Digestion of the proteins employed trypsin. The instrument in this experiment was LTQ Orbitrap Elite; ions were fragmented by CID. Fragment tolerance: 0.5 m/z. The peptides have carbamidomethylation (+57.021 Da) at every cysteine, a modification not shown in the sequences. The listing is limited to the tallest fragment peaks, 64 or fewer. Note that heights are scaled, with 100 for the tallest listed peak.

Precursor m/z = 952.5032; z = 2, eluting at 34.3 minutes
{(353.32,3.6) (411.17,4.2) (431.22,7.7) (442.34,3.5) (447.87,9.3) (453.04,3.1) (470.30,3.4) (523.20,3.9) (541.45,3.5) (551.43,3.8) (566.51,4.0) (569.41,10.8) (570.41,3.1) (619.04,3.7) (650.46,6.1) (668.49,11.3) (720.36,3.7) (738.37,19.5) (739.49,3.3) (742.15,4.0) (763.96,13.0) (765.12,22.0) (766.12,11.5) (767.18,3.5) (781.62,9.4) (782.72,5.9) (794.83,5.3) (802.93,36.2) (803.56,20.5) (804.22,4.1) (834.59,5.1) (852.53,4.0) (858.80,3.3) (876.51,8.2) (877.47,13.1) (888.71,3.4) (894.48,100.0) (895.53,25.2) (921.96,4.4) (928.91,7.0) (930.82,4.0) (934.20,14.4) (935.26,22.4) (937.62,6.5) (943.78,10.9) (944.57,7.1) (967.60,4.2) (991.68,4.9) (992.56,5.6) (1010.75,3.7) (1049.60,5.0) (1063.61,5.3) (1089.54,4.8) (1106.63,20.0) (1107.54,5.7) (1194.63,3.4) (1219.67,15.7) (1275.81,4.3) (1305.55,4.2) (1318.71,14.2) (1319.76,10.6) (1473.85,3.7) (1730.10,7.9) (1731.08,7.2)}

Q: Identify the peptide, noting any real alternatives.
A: GIEGLVVIGGDGSYRGAQR
Chance of being right: 99%

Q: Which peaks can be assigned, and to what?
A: y8 (894.48), y16^2 (802.93), y11-NH3 (1106.63), y12-NH3 (1219.67), y13-NH3 (1318.71), y8-NH3 or b10-H2O (877.47), b7 (668.49), parent-H2O^2 (943.78), b6 (569.41), y13-NH3 13C (1319.76), b8 (781.62), y8-H2O (876.51), b18 (1730.10), y4 (431.22), b18 13C (1731.08), b7-H2O (650.46), b8 13C (782.72), y11-NH3 13C (1107.54), y9-H2O (991.68), b6-H2O (551.43), b15 (1473.85), b11 (1010.75), y12^2 (619.04), a6 (541.45), a5 (442.34), b5 (470.30)

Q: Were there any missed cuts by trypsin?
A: 1 missed, following R15.

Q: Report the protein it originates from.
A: ATP-dependent 6-phosphofructokinase (pfkA, P65694), residues 93 to 111.

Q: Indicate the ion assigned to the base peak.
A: Ion y8 is the peak at m/z 894.48: the last 8 residues (GSYRGAQR), charge 1+.

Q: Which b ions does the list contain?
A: b5, b6, b7, b8, b11, b15 and b18.